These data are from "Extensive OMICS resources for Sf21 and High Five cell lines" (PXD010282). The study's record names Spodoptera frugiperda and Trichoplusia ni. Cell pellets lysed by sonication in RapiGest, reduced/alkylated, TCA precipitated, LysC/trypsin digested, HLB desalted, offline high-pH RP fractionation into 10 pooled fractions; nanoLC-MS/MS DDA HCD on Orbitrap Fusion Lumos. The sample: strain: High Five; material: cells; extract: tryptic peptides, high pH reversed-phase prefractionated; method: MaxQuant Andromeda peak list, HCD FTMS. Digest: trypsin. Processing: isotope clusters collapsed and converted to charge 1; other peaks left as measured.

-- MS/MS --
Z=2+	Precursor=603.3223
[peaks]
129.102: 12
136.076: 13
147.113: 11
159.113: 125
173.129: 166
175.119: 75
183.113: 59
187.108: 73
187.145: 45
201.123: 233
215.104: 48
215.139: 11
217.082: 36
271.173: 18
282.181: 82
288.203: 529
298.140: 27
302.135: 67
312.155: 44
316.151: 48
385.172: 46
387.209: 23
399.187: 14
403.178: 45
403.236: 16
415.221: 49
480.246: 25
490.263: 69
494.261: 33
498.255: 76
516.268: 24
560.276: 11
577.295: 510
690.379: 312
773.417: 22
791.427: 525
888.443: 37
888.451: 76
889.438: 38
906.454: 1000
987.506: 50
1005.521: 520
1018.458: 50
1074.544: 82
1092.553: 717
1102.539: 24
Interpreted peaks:
- 175.119: y1 +R
- 288.203: y2 +I
- 490.263: y4 +SD
- 577.295: y5 +S
- 690.379: y6 +I
- 791.427: y7 +T
- 906.454: y8 +D
- 1005.521: y9 +V
- 1092.553: y10 +S
- 201.123: b2 +IS
- 415.221: b4 +VD
- 516.268: b5 +T
- 773.417: y7-18
- 387.209: y7-18^2
- 888.443: y8-18
- 987.506: y9-18
- 494.261: y9-18^2
- 1074.544: y10-18
- 183.113: b2-18
- 282.181: b3-18
- 498.255: b5-18
- 173.129: a2
- 159.113: int(SV-28)
- 187.108: int(SV)
- 187.145: int(TI-28)
- 215.104: int(VD)
- 215.139: int(TI)
- 217.082: int(DT)
- 298.140: int(VDT-18)
- 302.135: int(SVD)
- 316.151: int(VDT)
Interpretation: ISVDTISSDIR
Match confidence: 0.99
Chemical formula: C50H88N14O20
Calculated mass: 1204.6299 Da
Precursor mass error: +0.1 ppm
Share of listed intensity explained: 93%
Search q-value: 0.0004
Peptide ends: one end was not made by the enzyme
Order not fixed by the main ion series: S8-D9